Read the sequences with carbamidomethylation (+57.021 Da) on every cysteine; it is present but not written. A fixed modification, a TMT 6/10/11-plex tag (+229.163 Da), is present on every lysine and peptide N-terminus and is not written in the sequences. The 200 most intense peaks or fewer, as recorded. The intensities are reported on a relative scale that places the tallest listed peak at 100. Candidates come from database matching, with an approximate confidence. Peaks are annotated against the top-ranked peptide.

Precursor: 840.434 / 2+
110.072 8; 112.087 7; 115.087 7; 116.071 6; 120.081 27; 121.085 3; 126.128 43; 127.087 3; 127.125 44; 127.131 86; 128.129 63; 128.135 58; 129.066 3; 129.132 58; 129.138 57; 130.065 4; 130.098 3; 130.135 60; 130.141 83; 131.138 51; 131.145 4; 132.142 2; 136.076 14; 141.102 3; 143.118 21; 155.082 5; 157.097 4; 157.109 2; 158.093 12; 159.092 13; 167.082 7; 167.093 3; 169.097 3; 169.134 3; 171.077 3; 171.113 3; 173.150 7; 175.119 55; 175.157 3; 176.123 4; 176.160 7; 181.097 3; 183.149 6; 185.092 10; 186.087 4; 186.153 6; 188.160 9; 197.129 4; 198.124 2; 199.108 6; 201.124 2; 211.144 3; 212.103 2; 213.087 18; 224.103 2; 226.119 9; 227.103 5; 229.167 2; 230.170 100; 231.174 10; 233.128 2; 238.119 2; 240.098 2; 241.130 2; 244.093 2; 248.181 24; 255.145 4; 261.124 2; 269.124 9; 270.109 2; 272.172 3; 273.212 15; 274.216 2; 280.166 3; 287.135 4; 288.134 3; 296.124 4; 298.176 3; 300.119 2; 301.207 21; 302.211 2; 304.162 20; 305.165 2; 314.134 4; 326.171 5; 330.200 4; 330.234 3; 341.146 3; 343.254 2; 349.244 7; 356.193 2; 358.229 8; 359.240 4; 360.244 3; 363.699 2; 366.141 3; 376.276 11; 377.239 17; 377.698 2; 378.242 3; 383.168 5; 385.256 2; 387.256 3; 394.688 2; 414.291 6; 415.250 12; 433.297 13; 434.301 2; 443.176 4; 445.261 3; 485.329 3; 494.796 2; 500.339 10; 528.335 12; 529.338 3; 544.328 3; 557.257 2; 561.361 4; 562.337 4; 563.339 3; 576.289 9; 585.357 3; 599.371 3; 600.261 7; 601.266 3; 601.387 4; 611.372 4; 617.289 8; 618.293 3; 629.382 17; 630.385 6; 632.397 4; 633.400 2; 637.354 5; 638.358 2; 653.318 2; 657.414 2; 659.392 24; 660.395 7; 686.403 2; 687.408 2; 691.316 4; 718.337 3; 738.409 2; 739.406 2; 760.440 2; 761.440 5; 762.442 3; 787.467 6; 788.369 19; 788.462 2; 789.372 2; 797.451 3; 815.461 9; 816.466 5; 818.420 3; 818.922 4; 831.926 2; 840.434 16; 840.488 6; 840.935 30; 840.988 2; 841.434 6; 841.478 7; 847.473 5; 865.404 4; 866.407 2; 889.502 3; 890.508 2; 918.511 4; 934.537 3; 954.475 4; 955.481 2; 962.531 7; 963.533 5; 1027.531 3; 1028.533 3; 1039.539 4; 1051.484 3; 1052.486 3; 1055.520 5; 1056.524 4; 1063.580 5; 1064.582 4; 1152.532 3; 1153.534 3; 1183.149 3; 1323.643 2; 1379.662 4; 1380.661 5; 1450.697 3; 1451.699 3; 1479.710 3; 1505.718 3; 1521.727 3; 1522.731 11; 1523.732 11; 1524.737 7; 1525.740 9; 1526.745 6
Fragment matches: y1 at 175.119, y2 at 304.162, y5 at 617.289, y6 at 718.337, y7 at 865.404, y8 at 1051.484, y9 at 1152.532, y12 at 1379.662, b1 at 301.207, b2 at 358.229, b3 at 415.250, b4 at 528.335, b5 at 629.382, b6 at 815.461, b7 at 962.531, b8 at 1063.580, y1-H2O at 157.109, y1-NH3 at 158.093, y2-NH3 at 287.135, y5-NH3 at 600.261, b5-H2O at 611.372, b6-H2O at 797.451, a1 at 273.212, a2 at 330.234, a3 at 387.256, a4 at 500.339, a5 at 601.387, a6 at 787.467, a7 at 934.537, p-NH3 2+ at 831.926, p 2+ at 840.434, PSE-H2O internal at 296.124, PSE internal at 314.134, PSEE internal at 443.176, imm(R-NH3) at 112.087, imm(F) at 120.081, imm(W) at 159.092, whole tag at 230.170, tag reporter at 126.128, tag reporter at 127.125, tag reporter at 127.131, tag reporter at 128.129, tag reporter at 128.135, tag reporter at 129.132, tag reporter at 129.138, tag reporter at 130.135, tag reporter at 130.141, tag reporter at 131.138, tag reporter at 131.145, imm(F) isotope at 121.085, tag reporter isotope at 132.142, y1 isotope at 176.123, whole tag isotope at 231.174, a1 isotope at 274.216, b1 isotope at 302.211, y2 isotope at 305.165, b4 isotope at 529.338, y5-NH3 isotope at 601.266, y5 isotope at 618.293, b5 isotope at 630.385, b6 isotope at 816.466, p 2+ isotope at 840.935, p 2+ 2nd isotope at 841.434, y7 isotope at 866.407, b7 isotope at 963.533, y8 isotope at 1052.486, b8 isotope at 1064.582, y9 isotope at 1153.534, y12 isotope at 1380.661
First choice: AGGLTWFTPSEER
ID confidence: very high, 99%
Mods: only the fixed ones | Molecular formula: C73[13C]4H115N18[15N]O23 | Bonds covered: 10 of 12 | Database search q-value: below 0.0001 | Protein: ATP-dependent zinc metalloprotease FtsH (ftsH, Q31RJ0) | Taxon: Synechococcus elongatus | Precursor neutral mass: 1678.853 Da | Order taken from the database: P9-E11

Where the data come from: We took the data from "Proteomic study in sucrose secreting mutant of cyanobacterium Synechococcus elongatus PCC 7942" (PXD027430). Source organism: Synechococcus elongatus PCC 7942 = FACHB-805. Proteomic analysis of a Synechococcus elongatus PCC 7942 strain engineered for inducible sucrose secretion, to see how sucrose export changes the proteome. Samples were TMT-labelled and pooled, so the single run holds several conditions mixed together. Experimental condition: strain: PCC 7942. Proteins were subjected to digestion with trypsin. Acquired on Q Exactive HF.